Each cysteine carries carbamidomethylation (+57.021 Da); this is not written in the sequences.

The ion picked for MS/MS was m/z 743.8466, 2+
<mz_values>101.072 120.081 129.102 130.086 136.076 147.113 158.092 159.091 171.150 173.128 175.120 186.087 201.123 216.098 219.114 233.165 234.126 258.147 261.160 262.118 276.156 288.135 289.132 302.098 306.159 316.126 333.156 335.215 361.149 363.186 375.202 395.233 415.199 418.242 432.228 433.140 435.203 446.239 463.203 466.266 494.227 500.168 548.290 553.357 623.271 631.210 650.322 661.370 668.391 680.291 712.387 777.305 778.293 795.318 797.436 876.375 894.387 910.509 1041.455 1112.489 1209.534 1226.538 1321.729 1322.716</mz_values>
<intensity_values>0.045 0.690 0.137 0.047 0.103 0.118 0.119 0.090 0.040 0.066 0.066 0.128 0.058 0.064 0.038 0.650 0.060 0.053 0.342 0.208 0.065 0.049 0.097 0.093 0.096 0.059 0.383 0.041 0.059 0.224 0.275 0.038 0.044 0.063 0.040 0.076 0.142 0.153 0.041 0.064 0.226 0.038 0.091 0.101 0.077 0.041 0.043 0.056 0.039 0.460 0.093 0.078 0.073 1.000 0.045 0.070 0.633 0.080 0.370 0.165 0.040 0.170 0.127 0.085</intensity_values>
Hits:
1. LFNAFVN[Deamidated]GEMSEK 99%
Mods: deamidation on N7; Theoretical neutral mass: 1485.6810 Da; Share of listed intensity explained: 77%; Bonds covered: 11 of 12; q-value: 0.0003; Taxon: Helicobacter cinaedi; Neutral mass: 1485.679 Da
Marked peaks:
mz,ion
120.08,immonium F
129.10,y1-H2O
130.09,y1-NH3
147.11,y1
158.09,int(NA-CO)
186.09,int(NA)
219.11,int(AF)
233.17,a2
234.13,int(FN-CO)
258.15,y2-H2O
261.16,b2
262.12,int(FN)
276.16,y2
302.10,int(N[Deamidated]GE)
333.16,int(FNA)
363.19,y3
375.20,b3
418.24,a4
433.14,int(N[Deamidated]GEM)
446.24,b4
494.23,y4
623.27,y5
680.29,y6
777.31,y7-H2O
778.29,y7-NH3
795.32,y7
876.38,y8-H2O
894.39,y8
1041.46,y9
1112.49,y10
1226.54,y11

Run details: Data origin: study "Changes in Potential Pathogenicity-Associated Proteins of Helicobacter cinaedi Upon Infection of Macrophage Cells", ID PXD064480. The sample originates from Helicobacter cinaedi CCUG 18818 = ATCC BAA-847. Recorded for this sample: strain: ATCC BAA-847. Protease for the digest: trypsin. The measurements were made on Q Exactive HF.